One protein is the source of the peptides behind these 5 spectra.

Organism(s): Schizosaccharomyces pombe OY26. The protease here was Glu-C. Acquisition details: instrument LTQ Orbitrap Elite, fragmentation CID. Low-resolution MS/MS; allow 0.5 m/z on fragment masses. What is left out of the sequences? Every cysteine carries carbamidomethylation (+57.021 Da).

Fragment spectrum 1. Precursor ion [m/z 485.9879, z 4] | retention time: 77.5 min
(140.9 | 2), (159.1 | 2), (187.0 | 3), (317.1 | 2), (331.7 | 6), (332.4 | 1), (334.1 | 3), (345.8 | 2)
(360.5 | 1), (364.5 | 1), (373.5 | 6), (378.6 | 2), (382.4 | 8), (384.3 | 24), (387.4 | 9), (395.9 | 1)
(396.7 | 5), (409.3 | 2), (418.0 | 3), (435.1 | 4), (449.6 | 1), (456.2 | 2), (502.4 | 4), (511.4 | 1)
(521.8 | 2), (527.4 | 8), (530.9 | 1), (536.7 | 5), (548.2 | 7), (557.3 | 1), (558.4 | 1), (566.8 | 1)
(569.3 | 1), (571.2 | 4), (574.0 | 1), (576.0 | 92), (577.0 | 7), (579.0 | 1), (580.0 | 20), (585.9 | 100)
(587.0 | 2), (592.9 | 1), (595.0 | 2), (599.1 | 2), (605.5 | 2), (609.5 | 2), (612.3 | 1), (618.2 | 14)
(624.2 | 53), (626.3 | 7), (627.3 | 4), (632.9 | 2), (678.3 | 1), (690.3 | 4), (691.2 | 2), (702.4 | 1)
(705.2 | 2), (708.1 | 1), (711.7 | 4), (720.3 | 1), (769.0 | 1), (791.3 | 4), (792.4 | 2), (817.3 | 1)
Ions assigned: {"b2": 187.0, "y2": 334.1, "y9^3": 384.3, "b7-H2O^2": 387.4, "y9^2": 576.0, "y14-NH3^3 or y14-H2O^3": 580.0, "y14^3": 585.9, "y15^3": 624.2, "y10^2": 626.3, "b6": 690.3, "b6 13C": 691.2, "b7": 791.3, "b7 13C": 792.4}
Candidate: ADLRAYTPGYKFSHWE (prob. 99%)

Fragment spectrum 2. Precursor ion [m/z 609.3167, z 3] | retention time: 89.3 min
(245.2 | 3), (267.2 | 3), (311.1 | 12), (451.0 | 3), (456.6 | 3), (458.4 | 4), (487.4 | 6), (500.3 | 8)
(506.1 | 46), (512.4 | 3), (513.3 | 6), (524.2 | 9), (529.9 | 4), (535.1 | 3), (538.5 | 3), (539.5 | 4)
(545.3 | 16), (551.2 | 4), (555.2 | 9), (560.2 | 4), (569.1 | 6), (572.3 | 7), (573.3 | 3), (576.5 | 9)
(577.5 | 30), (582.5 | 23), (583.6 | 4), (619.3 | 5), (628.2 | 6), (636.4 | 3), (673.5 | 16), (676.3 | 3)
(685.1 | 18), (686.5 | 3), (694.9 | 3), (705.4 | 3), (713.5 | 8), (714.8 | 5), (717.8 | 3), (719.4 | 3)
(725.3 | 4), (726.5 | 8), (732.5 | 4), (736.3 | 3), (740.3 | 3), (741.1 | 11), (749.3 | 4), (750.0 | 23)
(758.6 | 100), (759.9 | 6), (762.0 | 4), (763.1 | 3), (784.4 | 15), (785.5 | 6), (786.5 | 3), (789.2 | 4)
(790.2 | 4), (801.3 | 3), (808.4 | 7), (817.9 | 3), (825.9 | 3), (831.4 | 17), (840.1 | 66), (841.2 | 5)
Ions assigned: {"y2": 311.1, "b5": 487.4, "b14^3": 506.1, "y4-NH3": 555.2, "y4": 572.3, "y4 13C": 573.3, "b11^2": 577.5, "b6-H2O": 582.5, "b6-H2O 13C": 583.6, "y5": 673.5, "b13^2": 685.1, "b7": 713.5, "b14^2": 758.6, "b8": 784.4, "b8 13C": 785.5, "y6": 801.3, "b15-H2O^2 or b15-NH3^2": 831.4, "b15^2": 840.1}
Candidate: KGVSDLLAKIQTNM(ox)YE (prob. 99%)

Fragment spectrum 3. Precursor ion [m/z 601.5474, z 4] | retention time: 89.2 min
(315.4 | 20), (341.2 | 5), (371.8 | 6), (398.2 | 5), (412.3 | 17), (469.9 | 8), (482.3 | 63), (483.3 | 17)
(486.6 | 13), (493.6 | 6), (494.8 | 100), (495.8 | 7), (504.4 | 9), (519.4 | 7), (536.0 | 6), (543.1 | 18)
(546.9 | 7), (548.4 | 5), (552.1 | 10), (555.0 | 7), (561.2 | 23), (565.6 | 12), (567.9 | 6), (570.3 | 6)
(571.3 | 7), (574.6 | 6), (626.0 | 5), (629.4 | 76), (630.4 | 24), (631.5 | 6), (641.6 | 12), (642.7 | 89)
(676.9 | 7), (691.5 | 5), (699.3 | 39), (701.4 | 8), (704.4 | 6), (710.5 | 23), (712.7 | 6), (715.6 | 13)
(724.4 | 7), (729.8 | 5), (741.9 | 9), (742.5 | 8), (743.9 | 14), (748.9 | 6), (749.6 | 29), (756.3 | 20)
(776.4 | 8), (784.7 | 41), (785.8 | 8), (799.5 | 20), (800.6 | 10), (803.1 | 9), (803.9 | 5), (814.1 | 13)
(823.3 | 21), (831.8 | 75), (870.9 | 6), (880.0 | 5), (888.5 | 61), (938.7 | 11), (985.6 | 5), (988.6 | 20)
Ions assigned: {"y5^2": 315.4, "y4": 482.3, "y4 13C": 483.3, "b10^2 or y13^3": 504.4, "y9^2": 543.1, "b5": 548.4, "b11^2": 561.2, "y5": 629.4, "y5 13C": 630.4, "b18^3": 641.6, "y11^2": 642.7, "y12^2": 699.3, "y19^3": 715.6, "y6-H2O": 724.4, "y6": 742.5, "y13^2": 756.3, "y14^2": 784.7, "y7": 799.5, "y7 13C": 800.6, "b15^2": 803.1, "b16^2": 831.8, "y8": 985.6}
Candidate: GTTKCAGCGNLAKVWGLFGRSY (prob. 99%)

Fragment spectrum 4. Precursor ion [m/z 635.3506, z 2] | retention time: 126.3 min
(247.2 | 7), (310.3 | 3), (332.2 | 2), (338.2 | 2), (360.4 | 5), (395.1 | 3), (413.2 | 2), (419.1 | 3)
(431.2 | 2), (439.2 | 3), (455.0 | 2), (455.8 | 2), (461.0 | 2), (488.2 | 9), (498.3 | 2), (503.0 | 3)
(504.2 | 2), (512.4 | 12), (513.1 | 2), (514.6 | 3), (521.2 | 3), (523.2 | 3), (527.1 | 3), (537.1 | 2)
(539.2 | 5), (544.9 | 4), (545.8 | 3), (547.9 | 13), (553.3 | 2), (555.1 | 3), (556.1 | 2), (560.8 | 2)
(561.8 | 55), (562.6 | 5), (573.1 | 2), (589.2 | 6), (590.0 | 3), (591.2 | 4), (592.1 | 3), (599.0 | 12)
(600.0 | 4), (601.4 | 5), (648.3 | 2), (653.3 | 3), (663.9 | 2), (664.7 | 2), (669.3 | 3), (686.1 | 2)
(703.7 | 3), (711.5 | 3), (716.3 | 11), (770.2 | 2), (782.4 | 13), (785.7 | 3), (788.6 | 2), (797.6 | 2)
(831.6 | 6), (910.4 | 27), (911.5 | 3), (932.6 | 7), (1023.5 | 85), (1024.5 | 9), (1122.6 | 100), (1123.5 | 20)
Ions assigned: {"y2": 247.2, "a3": 310.3, "b3": 338.2, "y3": 360.4, "b4": 439.2, "y4": 488.2, "b9^2": 512.4, "b10^2": 561.8, "y5": 601.4, "b6": 669.3, "y6": 716.3, "b7": 782.4, "y7": 831.6, "b8": 910.4, "b8 13C": 911.5, "y8": 932.6, "b9": 1023.5, "b9 13C": 1024.5, "b10": 1122.6, "b10 13C": 1123.5}
Candidate: (pyro)-QLITDDLKLVE (prob. 99%)

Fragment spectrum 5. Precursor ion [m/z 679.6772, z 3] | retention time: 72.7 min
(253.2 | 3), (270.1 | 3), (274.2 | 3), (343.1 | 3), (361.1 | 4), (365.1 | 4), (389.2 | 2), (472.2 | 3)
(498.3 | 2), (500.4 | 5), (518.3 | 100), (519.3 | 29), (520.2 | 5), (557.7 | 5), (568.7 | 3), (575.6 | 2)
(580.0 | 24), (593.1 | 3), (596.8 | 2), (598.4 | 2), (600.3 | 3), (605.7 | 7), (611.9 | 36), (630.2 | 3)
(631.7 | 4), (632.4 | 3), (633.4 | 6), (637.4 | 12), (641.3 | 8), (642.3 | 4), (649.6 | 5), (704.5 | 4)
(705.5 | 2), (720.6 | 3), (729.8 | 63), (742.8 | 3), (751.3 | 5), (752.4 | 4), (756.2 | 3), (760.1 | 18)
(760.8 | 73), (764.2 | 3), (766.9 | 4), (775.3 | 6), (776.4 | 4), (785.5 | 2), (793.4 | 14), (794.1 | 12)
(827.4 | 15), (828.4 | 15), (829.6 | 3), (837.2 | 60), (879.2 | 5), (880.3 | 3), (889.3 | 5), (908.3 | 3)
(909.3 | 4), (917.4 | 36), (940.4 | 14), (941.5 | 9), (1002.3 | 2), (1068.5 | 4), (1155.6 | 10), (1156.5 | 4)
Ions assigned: {"b3": 365.1, "y4": 518.3, "y4 13C": 519.3, "y10^2": 580.0, "y16^3": 611.9, "y5": 633.4, "y11^2": 637.4, "y6": 704.5, "y6 13C": 705.5, "y13^2": 729.8, "b14^2": 760.8, "y7": 775.3, "y7 13C": 776.4, "y14^2": 793.4, "y15^2": 837.2, "y8": 889.3, "y16^2": 917.4}
Candidate: GFCSKLADRLNAADIRTE (prob. 99%)

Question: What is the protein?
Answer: Putative proline--tRNA ligase C19C7.06 (prs1, O60155).

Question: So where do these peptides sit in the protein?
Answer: QLITDDLKLVE (12-22), GFCSKLADRLNAADIRTE (522-539), ADLRAYTPGYKFSHWE (540-555), KGVSDLLAKIQTNMYE (595-610), GTTKCAGCGNLAKVWGLFGRSY (695-716).

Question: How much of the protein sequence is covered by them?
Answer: The protein has 716 residues and they cover 83 of them (12%).